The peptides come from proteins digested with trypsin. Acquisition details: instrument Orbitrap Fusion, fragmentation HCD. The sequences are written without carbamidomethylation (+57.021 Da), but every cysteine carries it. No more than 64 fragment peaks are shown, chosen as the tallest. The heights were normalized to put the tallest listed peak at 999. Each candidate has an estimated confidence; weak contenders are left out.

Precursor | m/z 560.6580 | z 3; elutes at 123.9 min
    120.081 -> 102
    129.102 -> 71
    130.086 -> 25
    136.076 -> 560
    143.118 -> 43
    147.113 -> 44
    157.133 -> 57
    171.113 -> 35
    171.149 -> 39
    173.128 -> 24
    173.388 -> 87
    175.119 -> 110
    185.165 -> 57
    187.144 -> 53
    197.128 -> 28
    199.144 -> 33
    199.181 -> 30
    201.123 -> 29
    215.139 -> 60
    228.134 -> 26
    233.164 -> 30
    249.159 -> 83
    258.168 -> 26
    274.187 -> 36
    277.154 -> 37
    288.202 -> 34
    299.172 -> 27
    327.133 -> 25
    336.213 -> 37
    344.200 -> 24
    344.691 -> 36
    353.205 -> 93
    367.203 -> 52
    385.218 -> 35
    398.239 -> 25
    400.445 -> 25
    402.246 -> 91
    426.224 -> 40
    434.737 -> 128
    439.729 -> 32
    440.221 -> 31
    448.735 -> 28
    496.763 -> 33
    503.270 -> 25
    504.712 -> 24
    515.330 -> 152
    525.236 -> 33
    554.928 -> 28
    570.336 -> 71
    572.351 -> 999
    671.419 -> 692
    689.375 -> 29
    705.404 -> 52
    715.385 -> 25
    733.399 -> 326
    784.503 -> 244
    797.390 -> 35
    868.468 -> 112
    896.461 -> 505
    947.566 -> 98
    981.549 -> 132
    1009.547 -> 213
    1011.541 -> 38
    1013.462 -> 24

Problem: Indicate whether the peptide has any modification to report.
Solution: Nope.

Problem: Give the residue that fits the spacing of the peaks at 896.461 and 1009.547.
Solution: The two peaks differ by 113.086; this matches leucine or isoleucine (L/I), residue mass 113.084.

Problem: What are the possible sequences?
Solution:
#1 VRVNTYYIVGLQVR	99%

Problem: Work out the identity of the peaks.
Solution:
120.081,b2-NH3^2
136.076,immonium Y
143.118,internal-GL-CO
171.113,internal-GL
175.119,y1
228.134,internal-QV
258.168,y4^2
274.187,y2
277.154,b5-NH3^2
299.172,internal-GLQ
327.133,internal-YY
336.213,y6^2
367.203,b6^2
385.218,y3-NH3
398.239,internal-VGLQ
402.246,y3
439.729,b7-H2O^2
440.221,b7-NH3^2
448.735,b7^2
496.763,b8-NH3^2
515.330,y4
570.336,b5
572.351,y5
671.419,y6
705.404,a6
715.385,b6-H2O
733.399,b6
784.503,y7
868.468,a7
896.461,b7
947.566,y8
981.549,a8
1009.547,b8